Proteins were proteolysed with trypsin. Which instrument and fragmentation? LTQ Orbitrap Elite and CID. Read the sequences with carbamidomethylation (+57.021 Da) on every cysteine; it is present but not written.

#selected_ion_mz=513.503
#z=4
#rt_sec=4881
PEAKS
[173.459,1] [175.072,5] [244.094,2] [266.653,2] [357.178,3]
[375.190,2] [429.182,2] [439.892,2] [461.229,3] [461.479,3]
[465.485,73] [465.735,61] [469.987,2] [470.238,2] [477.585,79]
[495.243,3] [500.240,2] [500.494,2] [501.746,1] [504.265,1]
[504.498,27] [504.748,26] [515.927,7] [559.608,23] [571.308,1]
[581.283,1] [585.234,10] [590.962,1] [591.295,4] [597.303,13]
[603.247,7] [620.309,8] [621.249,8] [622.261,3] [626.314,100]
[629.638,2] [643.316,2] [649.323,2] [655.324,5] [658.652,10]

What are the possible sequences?
1. SSSLMDIREEELEGGSRR | confident, 99%

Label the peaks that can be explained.
m/z 175.072: b2
m/z 244.094: b3-18
m/z 266.653: y5(2+)
m/z 357.178: b4-18
m/z 375.190: b4
m/z 439.892: y11(3+)
m/z 469.987: y16(4+)
m/z 470.238: y16(4+)+i
m/z 477.585: y12(3+)
m/z 515.927: y13(3+)
m/z 559.608: y14(3+)
m/z 581.283: y10(2+)
m/z 597.303: y15(3+)
m/z 603.247: b6-18
m/z 626.314: y16(3+)
m/z 655.324: y17(3+)